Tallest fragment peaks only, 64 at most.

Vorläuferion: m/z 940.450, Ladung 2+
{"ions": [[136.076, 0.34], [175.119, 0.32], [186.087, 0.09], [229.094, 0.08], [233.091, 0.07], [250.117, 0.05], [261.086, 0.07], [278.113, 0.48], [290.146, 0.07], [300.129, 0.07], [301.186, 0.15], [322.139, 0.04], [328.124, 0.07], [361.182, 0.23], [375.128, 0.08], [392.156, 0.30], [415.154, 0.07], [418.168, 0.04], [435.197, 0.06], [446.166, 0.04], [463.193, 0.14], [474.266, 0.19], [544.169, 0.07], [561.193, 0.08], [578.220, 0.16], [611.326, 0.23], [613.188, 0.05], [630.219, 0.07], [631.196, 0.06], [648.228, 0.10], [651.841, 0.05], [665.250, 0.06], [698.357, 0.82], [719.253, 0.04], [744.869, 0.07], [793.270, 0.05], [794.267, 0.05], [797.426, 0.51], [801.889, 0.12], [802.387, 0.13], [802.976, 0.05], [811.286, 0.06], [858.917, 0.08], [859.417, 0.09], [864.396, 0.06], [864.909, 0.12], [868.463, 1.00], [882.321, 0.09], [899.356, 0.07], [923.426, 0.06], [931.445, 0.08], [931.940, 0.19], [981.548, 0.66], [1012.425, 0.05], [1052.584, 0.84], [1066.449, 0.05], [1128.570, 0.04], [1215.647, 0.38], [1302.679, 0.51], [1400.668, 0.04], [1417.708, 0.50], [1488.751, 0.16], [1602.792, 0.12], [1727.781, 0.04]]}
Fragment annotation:
  175.119 y1
  290.146 y2
  361.182 y3
  474.266 y4
  611.326 y5
  698.357 y6
  797.426 y7
  868.463 y8
  981.548 y9
  1052.584 y10
  1215.647 y11
  1302.679 y12
  651.841 y12(2+)
  1417.708 y13
  1488.751 y14
  744.869 y14(2+)
  1602.792 y15
  801.889 y15(2+)
  858.917 y16(2+)
  278.113 b2
  392.156 b3
  463.193 b4
  578.220 b5
  665.250 b6
  899.356 b8
  1400.668 y13-NH3
  261.086 b2-NH3
  375.128 b3-NH3
  446.166 b4-NH3
  561.193 b5-NH3
  648.228 b6-NH3
  811.286 b7-NH3
  882.321 b8-NH3
  1066.449 b10-NH3
  250.117 a2
  435.197 a4
  931.445 prec-H2O(2+)
  931.940 prec-NH3(2+)
  186.087 int. NA
  229.094 int. NN
  300.129 int. NNA
  322.139 int. SYA
  415.154 int. NNAD
  136.076 Y immonium
  802.387 y15(2+) iso1
  859.417 y16(2+) iso1
Leading candidate: YNNADSYALAVSHLADR, confident
Modified residues: none
Calculated mass: 1878.8860 Da
Bond coverage: 16 of 16
From protein: Lytic murein transglycosylase (Pden_1653, A1B2K6)
Location: 330-346
Observed mass: 1878.885 Da

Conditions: The sample was sourced from Paracoccus denitrificans SD1. The sample: material: cells. The digesting enzyme was trypsin. Spectra from Orbitrap Exploris 480, fragmentation method HCD.